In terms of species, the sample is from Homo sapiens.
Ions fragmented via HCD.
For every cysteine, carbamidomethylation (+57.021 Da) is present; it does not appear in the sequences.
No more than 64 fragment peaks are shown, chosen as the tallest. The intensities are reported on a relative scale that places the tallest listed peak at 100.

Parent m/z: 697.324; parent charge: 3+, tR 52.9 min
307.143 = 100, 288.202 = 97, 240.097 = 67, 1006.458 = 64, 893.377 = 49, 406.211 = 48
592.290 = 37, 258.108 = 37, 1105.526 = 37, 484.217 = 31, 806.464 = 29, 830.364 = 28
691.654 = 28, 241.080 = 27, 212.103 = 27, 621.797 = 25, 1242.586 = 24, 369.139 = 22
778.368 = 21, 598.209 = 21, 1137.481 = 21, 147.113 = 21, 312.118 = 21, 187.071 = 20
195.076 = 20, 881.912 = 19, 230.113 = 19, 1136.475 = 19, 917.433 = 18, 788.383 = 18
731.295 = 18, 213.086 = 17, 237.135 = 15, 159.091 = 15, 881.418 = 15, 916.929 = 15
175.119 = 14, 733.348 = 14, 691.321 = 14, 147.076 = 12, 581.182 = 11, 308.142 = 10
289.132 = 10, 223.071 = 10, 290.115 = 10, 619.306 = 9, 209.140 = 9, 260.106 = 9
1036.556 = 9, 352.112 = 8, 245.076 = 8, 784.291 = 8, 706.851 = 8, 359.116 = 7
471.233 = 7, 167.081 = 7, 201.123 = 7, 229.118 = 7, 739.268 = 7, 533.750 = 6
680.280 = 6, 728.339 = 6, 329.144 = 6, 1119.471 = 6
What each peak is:
175.119	y1
288.202	y2
619.306	y5
733.348	y6
893.377	y7
1006.458	y8
1105.526	y9
1242.586	y10
621.797	y10 2+
706.851	y12 2+
788.383	y13 2+
881.418	y15 2+
916.929	y16 2+
258.108	b2
329.144	b3
240.097	b2-H2O
241.080	b2-NH3
312.118	b3-NH3
369.139	b4-NH3
731.295	b7-H2O
830.364	b8-H2O
484.217	b9-H2O 2+
533.750	b10-H2O 2+
230.113	a2
691.321	prec-H2O 3+
691.654	prec-NH3 3+
187.071	GE internal
201.123	DI-CO internal
209.140	VH-CO internal
229.118	DI internal
237.135	VH internal
245.076	ED internal
471.233	YAVH internal
881.912	y15 2+ 13C
917.433	y16 2+ 13C
Assignment: QEAGEYAVHVLCNSEDIR
Conf.: 99%
Not ruled out: none close
Elemental formula: C87H136N26O32S | Protein: Filamin-A (FLNA, P21333) | Position in protein: 638-655 | Species: Homo sapiens | Order not shown by the fragments: Q1-E2, G4-E5, A7-V8, S14-D16
Probably mixed in: EQENDWWVCK, charge 2, m/z 697.30; its peaks: y1 147.113, y2 307.143, y3 406.211, y4 592.290, y5 778.368, y8 1136.475